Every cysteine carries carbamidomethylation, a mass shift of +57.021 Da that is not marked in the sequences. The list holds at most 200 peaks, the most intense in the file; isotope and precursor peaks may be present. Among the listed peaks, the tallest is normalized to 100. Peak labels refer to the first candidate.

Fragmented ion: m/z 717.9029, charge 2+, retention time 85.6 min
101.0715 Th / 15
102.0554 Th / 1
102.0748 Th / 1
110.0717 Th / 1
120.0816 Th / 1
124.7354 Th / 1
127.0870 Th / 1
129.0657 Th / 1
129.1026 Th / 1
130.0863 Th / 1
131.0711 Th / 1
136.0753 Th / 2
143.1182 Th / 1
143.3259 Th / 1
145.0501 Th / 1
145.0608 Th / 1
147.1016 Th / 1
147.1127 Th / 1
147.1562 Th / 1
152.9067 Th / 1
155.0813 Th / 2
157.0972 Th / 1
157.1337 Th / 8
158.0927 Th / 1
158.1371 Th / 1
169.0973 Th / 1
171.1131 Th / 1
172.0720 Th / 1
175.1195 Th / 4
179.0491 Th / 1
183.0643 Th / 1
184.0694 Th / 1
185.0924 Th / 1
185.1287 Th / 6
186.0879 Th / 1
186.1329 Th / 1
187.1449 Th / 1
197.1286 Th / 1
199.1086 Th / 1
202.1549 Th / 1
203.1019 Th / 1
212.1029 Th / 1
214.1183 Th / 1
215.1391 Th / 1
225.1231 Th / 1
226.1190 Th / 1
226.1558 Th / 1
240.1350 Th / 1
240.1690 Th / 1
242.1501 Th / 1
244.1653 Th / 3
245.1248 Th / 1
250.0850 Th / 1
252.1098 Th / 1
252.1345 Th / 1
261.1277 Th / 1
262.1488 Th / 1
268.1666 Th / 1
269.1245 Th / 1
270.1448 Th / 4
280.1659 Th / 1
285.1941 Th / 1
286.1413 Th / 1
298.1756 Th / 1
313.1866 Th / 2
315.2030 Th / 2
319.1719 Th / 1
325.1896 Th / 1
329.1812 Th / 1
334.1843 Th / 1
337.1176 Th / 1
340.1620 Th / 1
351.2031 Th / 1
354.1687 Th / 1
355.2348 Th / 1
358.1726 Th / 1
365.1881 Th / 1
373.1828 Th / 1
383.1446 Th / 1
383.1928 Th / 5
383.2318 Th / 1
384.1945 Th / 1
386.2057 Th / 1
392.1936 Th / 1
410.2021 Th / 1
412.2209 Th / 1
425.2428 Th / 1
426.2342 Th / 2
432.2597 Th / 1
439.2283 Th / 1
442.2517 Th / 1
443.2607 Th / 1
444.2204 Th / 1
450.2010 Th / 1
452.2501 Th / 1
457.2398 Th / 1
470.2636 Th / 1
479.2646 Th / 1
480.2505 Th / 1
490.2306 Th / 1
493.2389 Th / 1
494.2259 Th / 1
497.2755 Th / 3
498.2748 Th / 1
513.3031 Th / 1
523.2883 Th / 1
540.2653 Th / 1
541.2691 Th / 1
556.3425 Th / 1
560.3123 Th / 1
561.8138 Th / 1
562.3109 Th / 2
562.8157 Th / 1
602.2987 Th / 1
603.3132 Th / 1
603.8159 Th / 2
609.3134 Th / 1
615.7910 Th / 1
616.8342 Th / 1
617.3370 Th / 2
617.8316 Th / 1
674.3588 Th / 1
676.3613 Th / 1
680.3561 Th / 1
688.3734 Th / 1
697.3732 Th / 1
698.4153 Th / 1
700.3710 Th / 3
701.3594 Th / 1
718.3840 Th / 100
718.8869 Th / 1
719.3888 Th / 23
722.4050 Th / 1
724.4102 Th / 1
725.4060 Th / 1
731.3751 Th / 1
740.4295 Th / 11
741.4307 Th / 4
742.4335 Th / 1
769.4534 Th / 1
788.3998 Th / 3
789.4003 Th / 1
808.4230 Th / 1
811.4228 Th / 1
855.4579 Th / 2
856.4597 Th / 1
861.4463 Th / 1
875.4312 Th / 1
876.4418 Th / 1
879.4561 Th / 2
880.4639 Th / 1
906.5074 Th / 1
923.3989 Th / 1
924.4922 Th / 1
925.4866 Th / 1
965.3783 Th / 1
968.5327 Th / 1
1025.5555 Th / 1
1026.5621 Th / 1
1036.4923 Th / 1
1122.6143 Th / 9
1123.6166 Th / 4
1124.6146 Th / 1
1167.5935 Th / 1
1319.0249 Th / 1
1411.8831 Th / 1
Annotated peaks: imm Q at 101.0715; imm Q isotope at 102.0748; y1-H2O at 129.1026; y1-NH3 at 130.0863; y1 at 147.1127; a2 at 157.1337; a2 isotope at 158.1371; b2 at 185.1287; b2 isotope at 186.1329; y2-H2O at 226.1558; y2 at 244.1653; int PGL at 268.1666; a3 at 285.1941; int GLD at 286.1413; y3-NH3 at 298.1756; b3 at 313.1866; y3 at 315.2030; int SLQ at 329.1812; int PGLD at 383.1928; int PGLD isotope at 384.1945; y4-NH3 at 426.2342; y4 at 443.2607; y5 at 556.3425; y11²⁺ at 561.8138; y11²⁺ isotope at 562.3109; y11²⁺ 2nd isotope at 562.8157; y12-H2O²⁺ at 616.8342; y7 at 740.4295; y7 isotope at 741.4307; y7 2nd isotope at 742.4335; y8 at 855.4579; y8 isotope at 856.4597; b9-H2O at 861.4463; b9 at 879.4561; b9 isotope at 880.4639; y9 at 968.5327; y10 at 1025.5555; y10 isotope at 1026.5621; y11 at 1122.6143; y11 isotope at 1123.6166; y11 2nd isotope at 1124.6146
ID: ALQPGLDPSLQAPK
Match probability: 99%
Molecular formula: C64H107N17O20
Calculated mass: 1433.7878 Da
Cleavages seen: 11 of 13
From protein: EFHB C-terminal EF-hand domain-containing protein (CHLRE_18g749947v5, A0A2K3CNK8)
Protein positions: 212-225
Order not shown by the fragments: A1-L2, P8-S9

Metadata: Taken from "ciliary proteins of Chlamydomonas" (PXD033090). Origin (species): Chlamydomonas reinhardtii. Sample conditions: strain: 21gr (CC-1690, mt+); genotype: wild type; material: cilia. Proteolytic enzyme: trypsin. MS instrument: Q Exactive HF | fragmentation: HCD.